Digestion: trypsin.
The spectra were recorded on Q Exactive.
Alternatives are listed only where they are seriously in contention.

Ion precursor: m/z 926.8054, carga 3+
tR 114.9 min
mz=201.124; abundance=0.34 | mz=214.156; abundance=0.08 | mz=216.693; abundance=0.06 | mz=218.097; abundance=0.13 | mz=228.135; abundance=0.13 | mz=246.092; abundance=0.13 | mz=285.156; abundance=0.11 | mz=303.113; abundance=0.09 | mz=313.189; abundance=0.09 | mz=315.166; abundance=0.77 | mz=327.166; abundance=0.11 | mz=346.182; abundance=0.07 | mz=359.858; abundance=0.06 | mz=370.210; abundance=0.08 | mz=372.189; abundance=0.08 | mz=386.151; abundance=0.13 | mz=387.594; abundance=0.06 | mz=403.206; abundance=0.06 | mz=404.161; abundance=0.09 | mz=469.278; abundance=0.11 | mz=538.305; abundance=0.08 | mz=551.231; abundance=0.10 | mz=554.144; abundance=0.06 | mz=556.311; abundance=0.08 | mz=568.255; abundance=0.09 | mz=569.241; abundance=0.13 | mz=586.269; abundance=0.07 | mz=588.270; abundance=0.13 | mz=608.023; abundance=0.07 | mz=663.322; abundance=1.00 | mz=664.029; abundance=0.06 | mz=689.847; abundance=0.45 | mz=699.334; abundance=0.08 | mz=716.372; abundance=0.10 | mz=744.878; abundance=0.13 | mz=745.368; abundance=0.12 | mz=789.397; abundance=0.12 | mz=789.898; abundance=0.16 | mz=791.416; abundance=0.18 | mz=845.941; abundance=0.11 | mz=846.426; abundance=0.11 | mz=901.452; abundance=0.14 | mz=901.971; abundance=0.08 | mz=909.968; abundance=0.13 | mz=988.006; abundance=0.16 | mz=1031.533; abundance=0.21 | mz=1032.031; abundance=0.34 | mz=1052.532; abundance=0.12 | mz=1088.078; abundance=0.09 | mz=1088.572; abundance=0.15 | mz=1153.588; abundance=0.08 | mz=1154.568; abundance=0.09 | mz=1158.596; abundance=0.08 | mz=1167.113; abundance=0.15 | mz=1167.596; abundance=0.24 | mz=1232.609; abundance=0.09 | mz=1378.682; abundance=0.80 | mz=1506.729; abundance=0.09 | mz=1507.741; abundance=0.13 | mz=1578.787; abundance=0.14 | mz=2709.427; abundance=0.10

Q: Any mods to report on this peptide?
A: Modifications to report: none.

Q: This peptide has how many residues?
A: Residue count: 26.

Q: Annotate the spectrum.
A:
- 663.322: y6
- 1378.682: y12
- 315.166: b3
- 689.847: y12++
- 1032.031: y19++ isotope
- 201.124: b2
- 1031.533: y19++
- 791.416: y7
- 789.898: y14++ isotope
- 988.006: y18++
- 1167.113: y22++
- 1088.572: y20++ isotope
- 901.452: y16-NH3++
- 218.097: internal NM-CO
- 246.092: internal NM
- 1507.741: y13 isotope
- 909.968: y16++
- 744.878: y13-H2O++
- 228.135: internal IN
- 745.368: y13-NH3++
- 1052.532: y9
- 789.397: y14++
- 327.166: internal PQT
- 285.156: internal GVQ
- 845.941: y15++
- 716.372: internal PQTNFK
- 303.113: internal NMG
- 404.161: internal NMGT
- 1506.729: y13
- 313.189: internal QLA
- 1232.609: y23++
- 1088.078: y20++
- 1158.596: y22-NH3++
- 1153.588: y10
- 372.189: internal SGVQ
- 586.269: b6-H2O
- 346.182: y3
- 403.206: y4

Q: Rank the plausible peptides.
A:
1. SINMGTLSGVQLAQPQTNFKPYGGNR (confidence 99%)

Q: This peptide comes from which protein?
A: Uncharacterized protein (CHLRE_12g498250v5, A8JGK1), residues 108 to 133.